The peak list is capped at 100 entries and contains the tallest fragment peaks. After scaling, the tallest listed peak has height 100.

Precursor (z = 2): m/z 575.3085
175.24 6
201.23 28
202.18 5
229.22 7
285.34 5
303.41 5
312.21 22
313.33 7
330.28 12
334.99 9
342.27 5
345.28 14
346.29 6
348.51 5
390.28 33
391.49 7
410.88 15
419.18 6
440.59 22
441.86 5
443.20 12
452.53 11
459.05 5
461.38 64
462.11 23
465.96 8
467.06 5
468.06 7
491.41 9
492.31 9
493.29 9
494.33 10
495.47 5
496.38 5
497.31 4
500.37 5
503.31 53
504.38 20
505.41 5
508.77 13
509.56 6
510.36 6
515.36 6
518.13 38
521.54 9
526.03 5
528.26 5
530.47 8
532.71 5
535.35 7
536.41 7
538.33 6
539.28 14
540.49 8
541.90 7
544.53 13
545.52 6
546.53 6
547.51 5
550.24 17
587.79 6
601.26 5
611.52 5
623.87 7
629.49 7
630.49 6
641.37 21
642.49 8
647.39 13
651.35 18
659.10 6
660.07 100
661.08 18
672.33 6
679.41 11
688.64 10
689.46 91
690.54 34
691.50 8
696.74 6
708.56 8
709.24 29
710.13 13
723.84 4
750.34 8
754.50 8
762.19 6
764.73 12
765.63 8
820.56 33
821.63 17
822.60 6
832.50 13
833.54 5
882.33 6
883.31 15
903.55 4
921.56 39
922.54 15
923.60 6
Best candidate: DITMWLSKR 0.99
Elemental formula: C51H84N14O14S
Calculated mass: 1148.6012 Da
Bonds covered: 8 of 8
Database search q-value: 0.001
From protein: Ryanodine receptor 2 (Ryr2, E9Q401)
Protein positions: 1246-1254
Protein's organism: Mus musculus
Observed mass: 1148.602 Da
Stretches of unproven order: none
Interpreted peaks: y1 +R = 175.24 | y2 +K = 303.41 | y3 +S = 390.28 | y4 +L = 503.31 | y5 +W = 689.46 | y5^2+ = 345.28 | y6 +M = 820.56 | y6^2+ = 410.88 | y7 +T = 921.56 | y8^2+ +I = 518.13 | b2 +DI = 229.22 | b3 +T = 330.28 | b5 +MW = 647.39 | y7-H2O = 903.55 | b3-H2O = 312.21 | b4-H2O = 443.20 | a2 = 201.23 | y7^2+ or b4 = 461.38 | y4 M+1 = 504.38 | y5 M+1 = 690.54 | y6 M+1 = 821.63 | y7 M+1 = 922.54

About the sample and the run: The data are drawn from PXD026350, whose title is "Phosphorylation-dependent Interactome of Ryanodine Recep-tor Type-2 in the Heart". Biological source: Mus musculus. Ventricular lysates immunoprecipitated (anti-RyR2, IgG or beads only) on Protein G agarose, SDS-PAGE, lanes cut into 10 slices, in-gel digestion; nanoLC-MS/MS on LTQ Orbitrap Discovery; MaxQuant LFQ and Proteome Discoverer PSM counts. The sample: material: heart ventricle lysate; treatment: anti-RyR2 antibody. The peptides result from digestion with trypsin. Peptides were fragmented with CID and the spectra were recorded on LTQ Orbitrap Discovery. Fragments were measured at unit resolution, so match them within 0.5 m/z.